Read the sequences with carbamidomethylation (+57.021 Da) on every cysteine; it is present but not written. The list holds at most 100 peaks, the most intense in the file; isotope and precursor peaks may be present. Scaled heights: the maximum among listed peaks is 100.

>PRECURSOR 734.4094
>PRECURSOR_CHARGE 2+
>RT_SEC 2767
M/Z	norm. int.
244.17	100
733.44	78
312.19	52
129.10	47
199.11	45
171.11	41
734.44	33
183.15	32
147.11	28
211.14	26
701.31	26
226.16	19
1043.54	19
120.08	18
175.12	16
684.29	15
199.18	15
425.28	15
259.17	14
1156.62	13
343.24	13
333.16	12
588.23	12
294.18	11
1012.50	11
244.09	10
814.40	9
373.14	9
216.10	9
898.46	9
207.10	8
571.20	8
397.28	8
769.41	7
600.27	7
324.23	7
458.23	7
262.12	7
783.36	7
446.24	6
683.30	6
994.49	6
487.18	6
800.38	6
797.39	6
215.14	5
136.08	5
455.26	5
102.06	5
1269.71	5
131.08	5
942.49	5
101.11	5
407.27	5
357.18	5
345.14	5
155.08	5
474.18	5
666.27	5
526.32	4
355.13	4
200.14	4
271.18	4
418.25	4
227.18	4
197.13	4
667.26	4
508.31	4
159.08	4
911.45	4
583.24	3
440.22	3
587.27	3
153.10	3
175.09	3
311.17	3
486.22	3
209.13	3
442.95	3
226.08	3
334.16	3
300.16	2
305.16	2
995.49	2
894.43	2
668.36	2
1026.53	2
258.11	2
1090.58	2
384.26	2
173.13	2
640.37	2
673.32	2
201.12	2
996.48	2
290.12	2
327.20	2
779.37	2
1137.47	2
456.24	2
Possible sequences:
  TPIITNEENIVPK (0.99)
PTMs: none
Elemental formula: C65H110N16O22
Calculated monoisotopic mass: 1466.7981 Da
Explained intensity: 62%
Residues whose order the peaks leave open: T1-P2
Peak assignments:
- imm(K), 101.11
- imm(E), 102.06
- y(1)-H2O, 129.10
- y(1), 147.11
- a(2), 171.11
- internal-PI-CO, 183.15
- internal-VP, 197.13
- b(2), 199.11
- internal-II-CO, 199.18
- internal-PI, 211.14
- internal-IT, 215.14
- internal-TN, 216.10
- internal-NE-H2O, 226.08
- y(2)-H2O, 226.16
- internal-II, 227.18
- internal-NE, 244.09
- y(2), 244.17
- b(3)-H2O, 294.18
- b(3), 312.19
- internal-PII, 324.23
- internal-NIV, 327.20
- y(3), 343.24
- internal-TNE, 345.14
- internal-NEE-H2O, 355.13
- internal-ENI, 357.18
- internal-NEE, 373.14
- a(4), 397.28
- b(4)-H2O, 407.27
- b(4), 425.28
- internal-ENIV, 456.24
- internal-ITNE, 458.23
- internal-TNEE, 474.18
- internal-EENI, 486.22
- internal-NEEN, 487.18
- b(5)-H2O, 508.31
- b(5), 526.32
- b(6), 640.37
- internal-PIITNE, 668.36
- b(7), 769.41
- b(8), 898.46
- y(8), 942.49
- b(9)-H2O, 994.49
- b(9)-H2O 13C, 995.49
- b(9), 1012.50
- y(9), 1043.54
- y(10), 1156.62
- y(11), 1269.71

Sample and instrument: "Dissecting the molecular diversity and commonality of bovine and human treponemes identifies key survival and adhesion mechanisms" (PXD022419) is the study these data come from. Sample details: material: cell pellet. The peptides result from digestion with trypsin. Instrument | Q Exactive.